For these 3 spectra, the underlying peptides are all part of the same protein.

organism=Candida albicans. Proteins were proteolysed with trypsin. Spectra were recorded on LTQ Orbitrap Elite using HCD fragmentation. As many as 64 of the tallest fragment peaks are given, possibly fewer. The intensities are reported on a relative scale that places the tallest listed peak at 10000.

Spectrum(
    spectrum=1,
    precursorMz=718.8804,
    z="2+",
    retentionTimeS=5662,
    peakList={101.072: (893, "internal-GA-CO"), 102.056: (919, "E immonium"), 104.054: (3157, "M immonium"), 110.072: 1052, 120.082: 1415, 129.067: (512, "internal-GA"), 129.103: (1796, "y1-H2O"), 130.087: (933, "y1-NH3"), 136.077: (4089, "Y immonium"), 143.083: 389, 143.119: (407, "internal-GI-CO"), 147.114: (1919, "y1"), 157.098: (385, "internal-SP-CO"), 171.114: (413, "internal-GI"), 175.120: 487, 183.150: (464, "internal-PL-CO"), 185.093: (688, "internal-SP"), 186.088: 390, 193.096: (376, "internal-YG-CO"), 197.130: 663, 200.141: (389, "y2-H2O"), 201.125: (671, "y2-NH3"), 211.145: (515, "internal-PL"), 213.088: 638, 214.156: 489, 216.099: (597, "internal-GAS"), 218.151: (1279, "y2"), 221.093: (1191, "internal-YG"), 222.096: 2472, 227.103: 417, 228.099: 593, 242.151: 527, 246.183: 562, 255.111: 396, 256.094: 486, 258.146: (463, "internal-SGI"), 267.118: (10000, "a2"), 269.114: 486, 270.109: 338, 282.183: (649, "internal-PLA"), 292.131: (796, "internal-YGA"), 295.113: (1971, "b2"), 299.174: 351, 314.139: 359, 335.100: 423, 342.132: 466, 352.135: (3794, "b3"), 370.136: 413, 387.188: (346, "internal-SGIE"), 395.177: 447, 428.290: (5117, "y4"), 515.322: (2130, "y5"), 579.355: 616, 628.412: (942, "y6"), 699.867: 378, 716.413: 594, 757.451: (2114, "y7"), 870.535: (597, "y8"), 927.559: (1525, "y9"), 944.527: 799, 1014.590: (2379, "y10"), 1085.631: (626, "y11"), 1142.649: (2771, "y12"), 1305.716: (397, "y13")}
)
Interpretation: MYGASGIELSPLAK [0.99]

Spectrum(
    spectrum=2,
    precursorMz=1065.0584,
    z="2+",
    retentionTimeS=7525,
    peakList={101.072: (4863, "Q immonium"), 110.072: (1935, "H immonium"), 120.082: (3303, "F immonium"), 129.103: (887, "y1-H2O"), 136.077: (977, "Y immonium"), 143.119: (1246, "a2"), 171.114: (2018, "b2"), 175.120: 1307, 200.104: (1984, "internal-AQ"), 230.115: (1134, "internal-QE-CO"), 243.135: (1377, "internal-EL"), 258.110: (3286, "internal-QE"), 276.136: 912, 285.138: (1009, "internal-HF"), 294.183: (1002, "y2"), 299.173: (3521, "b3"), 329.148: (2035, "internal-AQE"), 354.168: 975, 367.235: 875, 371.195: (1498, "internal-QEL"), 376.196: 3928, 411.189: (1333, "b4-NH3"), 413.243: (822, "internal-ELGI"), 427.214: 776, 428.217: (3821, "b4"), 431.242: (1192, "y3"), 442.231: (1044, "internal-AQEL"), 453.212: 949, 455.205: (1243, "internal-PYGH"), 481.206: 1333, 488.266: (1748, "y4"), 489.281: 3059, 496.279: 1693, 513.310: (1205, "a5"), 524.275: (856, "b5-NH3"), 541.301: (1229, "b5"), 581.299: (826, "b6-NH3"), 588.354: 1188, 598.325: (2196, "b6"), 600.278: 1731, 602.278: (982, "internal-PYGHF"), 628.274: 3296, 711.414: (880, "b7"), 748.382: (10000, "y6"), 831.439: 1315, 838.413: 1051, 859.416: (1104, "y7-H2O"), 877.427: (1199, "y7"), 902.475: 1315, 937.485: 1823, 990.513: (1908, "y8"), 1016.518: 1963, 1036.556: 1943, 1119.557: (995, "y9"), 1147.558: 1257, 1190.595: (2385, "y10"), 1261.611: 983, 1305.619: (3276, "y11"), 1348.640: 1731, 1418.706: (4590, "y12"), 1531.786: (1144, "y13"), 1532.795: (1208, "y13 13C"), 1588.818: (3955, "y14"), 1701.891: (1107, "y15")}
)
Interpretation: VAQELGILDAELEPYGHFK [0.99]

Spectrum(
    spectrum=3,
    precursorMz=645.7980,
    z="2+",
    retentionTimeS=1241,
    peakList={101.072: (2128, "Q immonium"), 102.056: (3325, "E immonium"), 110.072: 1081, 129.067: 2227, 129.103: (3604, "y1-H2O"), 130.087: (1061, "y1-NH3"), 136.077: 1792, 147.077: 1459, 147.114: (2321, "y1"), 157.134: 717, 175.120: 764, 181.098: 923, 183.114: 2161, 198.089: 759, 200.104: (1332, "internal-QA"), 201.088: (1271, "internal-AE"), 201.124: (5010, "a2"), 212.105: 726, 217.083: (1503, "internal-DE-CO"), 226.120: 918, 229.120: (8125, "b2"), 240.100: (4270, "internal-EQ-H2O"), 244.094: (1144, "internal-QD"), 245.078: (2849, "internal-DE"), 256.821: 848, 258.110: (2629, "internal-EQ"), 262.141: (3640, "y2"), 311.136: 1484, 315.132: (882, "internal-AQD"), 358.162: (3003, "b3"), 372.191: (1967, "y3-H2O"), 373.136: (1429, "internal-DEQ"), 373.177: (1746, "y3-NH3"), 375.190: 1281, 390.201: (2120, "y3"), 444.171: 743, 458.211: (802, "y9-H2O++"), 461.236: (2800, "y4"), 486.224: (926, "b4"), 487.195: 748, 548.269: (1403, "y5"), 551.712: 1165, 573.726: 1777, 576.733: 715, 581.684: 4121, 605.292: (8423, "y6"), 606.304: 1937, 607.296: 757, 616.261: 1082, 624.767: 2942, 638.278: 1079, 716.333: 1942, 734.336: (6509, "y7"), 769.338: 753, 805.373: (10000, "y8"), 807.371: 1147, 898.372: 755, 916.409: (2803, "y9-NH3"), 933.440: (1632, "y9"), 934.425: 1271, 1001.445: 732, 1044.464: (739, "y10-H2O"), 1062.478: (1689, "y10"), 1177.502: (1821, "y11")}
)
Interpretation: LDEQAEGSAQDK [0.99]

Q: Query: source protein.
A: Mis12p (MIS12, A0A1D8PRL4).

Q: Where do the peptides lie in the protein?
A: VAQELGILDAELEPYGHFK (404-422), LDEQAEGSAQDK (434-445), MYGASGIELSPLAK (924-937).

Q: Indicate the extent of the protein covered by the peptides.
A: Coverage 4% (45/1025 residues).